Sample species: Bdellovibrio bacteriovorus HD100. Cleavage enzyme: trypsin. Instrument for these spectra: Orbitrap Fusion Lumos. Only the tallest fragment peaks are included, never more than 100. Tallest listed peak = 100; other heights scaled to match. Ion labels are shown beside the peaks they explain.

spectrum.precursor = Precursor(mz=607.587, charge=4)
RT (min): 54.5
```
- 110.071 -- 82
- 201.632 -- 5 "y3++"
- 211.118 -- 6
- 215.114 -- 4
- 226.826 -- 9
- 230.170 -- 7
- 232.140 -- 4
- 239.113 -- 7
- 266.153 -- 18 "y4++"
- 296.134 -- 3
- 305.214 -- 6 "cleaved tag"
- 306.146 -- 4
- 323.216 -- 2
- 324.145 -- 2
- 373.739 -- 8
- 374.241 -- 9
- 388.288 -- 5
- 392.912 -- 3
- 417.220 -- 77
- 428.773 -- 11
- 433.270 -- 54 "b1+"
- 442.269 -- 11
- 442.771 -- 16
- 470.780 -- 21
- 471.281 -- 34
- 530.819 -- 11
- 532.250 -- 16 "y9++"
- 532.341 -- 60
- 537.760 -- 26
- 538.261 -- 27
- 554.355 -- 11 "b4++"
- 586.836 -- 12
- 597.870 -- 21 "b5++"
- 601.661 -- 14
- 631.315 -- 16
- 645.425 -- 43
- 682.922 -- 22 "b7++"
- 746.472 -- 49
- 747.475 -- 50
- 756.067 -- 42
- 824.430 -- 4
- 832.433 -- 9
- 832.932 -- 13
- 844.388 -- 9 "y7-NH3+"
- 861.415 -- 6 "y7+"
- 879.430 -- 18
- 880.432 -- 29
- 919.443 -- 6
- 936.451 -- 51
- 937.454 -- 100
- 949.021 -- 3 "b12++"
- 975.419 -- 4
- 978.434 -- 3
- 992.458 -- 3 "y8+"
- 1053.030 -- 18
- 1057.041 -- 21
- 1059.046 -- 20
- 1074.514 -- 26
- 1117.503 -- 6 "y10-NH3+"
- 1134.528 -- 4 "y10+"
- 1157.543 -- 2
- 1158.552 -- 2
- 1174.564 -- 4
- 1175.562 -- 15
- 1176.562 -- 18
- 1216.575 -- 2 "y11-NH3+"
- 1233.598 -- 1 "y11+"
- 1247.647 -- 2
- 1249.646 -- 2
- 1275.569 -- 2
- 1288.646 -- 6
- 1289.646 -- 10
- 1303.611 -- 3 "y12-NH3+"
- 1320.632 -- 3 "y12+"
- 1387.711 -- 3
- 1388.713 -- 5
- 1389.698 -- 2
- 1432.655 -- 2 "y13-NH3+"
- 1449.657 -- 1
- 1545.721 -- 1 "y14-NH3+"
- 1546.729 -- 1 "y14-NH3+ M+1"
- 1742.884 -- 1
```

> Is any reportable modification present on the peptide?
Yes. To report: a TMTpro tag on the N-terminus and a TMTpro tag on K2.

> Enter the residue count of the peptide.
It has 16 residues.

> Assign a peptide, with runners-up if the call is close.
[TMTpro]-QK[TMTpro]LESVAAMSQDEARR (99%)
Apparently also in the isolation window: [TMTpro]-QVLTHGFTVDGQGR, charge 3, m/z 607.00; its peaks: 232.140 -> y2+, 417.220 -> y4+, 532.341 -> b2+, 631.315 -> y6+, 645.425 -> b3+, 746.472 -> b4+, 879.430 -> y8+, 936.451 -> y9+, 1174.564 -> y11+